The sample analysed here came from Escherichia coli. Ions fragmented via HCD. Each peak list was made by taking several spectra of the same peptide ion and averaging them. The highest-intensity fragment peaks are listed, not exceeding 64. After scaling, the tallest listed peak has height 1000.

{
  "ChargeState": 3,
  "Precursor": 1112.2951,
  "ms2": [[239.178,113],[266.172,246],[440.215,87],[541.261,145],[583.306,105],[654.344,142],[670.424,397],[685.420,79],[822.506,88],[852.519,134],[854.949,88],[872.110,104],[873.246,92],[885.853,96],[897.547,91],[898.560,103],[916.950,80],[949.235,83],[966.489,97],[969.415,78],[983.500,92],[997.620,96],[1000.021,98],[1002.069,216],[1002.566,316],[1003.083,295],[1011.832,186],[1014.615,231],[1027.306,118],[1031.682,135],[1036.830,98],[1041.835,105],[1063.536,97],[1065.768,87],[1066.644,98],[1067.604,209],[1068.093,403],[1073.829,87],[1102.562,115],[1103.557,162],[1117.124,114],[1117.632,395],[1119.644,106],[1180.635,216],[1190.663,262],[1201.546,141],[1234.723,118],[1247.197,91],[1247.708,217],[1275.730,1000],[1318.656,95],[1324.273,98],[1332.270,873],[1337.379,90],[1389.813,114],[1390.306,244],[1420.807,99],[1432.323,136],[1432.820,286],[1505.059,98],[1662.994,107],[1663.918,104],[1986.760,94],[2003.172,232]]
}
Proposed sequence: LTEGASILGLFVMGALVNKWTHVNIPLVVSR - fairly high
PTMs: none | Molecular formula: C154H252N40O40S | Calculated mass: 3333.8635 Da | Protein match: PTS system mannose-specific EIID component (manZ, P69805) | Taxon: Escherichia coli | Residues the ladder does not order: L1-A5, S6-I7, G14-K19, T21-V23, N24-I25, P26-R31
Assignments:
  1275.730 y23++
  1332.270 y24++
  1068.093 y19++ isotope
  670.424 y6
  1002.566 y18++ isotope
  1003.083 y18++ 2nd isotope
  1432.820 y26++ isotope
  1190.663 y21++
  2003.172 y18
  1247.708 y22++ isotope
  1002.069 y18++
  1067.604 y19++
  541.261 b6-H2O
  654.344 b7-H2O
  1432.323 y26++
  1234.723 y11
  1117.124 y20++
  898.560 y8 isotope
  1420.807 y12
  1247.197 y22++
  897.547 y8